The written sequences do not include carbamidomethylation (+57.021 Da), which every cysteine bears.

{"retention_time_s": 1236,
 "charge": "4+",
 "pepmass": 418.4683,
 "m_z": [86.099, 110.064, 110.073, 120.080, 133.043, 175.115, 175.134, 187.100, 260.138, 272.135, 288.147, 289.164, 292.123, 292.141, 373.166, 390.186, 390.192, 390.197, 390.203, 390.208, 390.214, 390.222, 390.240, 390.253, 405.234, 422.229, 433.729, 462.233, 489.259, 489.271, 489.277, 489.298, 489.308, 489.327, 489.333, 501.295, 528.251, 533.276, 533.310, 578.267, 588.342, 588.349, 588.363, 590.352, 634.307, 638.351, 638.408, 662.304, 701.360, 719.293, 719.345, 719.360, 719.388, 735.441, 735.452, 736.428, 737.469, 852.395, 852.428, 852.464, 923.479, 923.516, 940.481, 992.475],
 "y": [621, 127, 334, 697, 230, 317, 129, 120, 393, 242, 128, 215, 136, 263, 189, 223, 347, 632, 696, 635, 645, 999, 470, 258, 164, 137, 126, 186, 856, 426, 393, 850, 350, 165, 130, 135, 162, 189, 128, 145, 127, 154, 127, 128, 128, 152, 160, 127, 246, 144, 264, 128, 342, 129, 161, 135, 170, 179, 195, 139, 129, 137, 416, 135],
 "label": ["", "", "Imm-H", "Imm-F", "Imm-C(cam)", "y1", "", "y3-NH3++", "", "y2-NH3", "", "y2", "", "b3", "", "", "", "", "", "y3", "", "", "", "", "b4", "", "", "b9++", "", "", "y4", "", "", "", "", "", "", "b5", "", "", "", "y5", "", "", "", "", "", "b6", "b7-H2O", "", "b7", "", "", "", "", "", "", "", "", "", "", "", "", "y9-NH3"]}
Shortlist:
  PGHLQEGFGCVVTNR 0.99
Modified residues: only the fixed ones
Chemical formula: C71H111N23O22S
Monoisotopic mass: 1669.7995 Da
Precursor mass error: +26.7 ppm
Intensity explained: 28%
Bonds covered: 11 of 14
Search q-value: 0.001

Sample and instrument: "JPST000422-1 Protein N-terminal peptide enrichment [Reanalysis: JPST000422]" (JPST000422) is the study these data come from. Conditions of this sample: run type: fraction series; organism: Homo sapiens; strain: HEK293T; material: cells; extract: TrypN digest, SCX salt gradient fractionation; fraction: SCX fraction 32. The proteins were cleaved with trypsin. Data were collected on Orbitrap Fusion Lumos.